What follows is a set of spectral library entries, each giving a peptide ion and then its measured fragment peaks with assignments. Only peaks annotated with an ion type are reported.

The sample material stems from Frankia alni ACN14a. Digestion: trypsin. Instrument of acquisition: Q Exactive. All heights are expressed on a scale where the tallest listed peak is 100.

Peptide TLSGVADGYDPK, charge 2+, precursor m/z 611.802
86.097 15 immonium L/I
129.103 13 y1-H2O
136.076 3 immonium Y
147.113 4 y1
187.144 100 a2
201.123 3 LS internal
215.139 26 b2
226.155 6 y2-H2O
244.130 6 SGV internal
244.166 48 y2
341.182 4 b4-H2O
359.193 5 b4
451.146 4 DGYD internal
579.279 10 y5
694.303 5 y6
921.433 5 y9
1008.464 17 y10
Confidence in the match: high, 99%